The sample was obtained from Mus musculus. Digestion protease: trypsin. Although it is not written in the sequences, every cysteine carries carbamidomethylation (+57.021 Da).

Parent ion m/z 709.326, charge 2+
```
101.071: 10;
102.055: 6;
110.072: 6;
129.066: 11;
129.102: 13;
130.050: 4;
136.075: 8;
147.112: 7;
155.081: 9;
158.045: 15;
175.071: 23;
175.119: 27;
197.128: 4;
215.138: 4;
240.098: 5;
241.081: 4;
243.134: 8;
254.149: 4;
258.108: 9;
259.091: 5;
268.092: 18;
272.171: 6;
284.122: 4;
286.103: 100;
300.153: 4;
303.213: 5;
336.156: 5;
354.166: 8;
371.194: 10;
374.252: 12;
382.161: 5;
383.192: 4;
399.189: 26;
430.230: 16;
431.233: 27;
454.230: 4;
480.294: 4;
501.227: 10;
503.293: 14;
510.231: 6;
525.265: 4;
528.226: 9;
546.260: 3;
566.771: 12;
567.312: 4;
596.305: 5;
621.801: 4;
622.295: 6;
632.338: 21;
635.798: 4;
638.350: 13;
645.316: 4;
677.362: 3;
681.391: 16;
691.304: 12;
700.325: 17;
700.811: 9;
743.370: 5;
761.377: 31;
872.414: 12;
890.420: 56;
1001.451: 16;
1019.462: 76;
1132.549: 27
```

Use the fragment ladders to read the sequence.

Precursor m/z 709.326, charge 2+, neutral mass 1416.637 Da.

y-ion ladder, read starting at the C-terminus, from H2O plus a proton (19.018):
y1 175.119: +156.101 = R
y2 303.213: +128.094 = K
y3 374.252: +71.039 = A
y4 503.293: +129.041 = E
y5 632.338: +129.045 = E
y6 761.377: +129.039 = E
y7 890.420: +129.043 = E
y8 1019.462: +129.042 = E
y9 1132.549: +113.087 = L/I
Delta mass, final y ion to intact peptide (MH+): 285.10 = a gap that this step does not resolve

Start at 1.007 (a proton) and follow the b series from the N-terminus:
b1 158.045: +157.038 = E with the terminal +27.99
b2 286.103: +128.058 = Q
b3 399.189: +113.086 = L/I
b4 528.226: +129.037 = E

The peptide in the match is [+27.9949]-EQLEEEEEAKR, at 1416.637 Da by calculation. These steps cannot tell L from I.

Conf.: high, 90%
Identified fragments:
- 101.071: immonium Q
- 102.055: immonium E
- 130.050: a(1)
- 158.045: b(1)
- 175.119: y(1)
- 215.138: int(LE-28)
- 241.081: int(EE-18)
- 243.134: int(LE)
- 258.108: a(2)
- 259.091: int(EE)
- 268.092: b(2)-18
- 286.103: b(2)
- 303.213: y(2)
- 371.194: a(3)
- 374.252: y(3)
- 382.161: b(3)-17
- 399.189: b(3)
- 501.227: y(8)-18^2
- 503.293: y(4)
- 510.231: y(8)^2
- 528.226: b(4)
- 566.771: y(9)^2
- 621.801: y(10)-18^2
- 622.295: y(10)-17^2
- 632.338: y(5)
- 700.325: prec-18^2
- 700.811: prec-17^2
- 743.370: y(6)-18
- 761.377: y(6)
- 872.414: y(7)-18
- 890.420: y(7)
- 1001.451: y(8)-18
- 1019.462: y(8)
- 1132.549: y(9)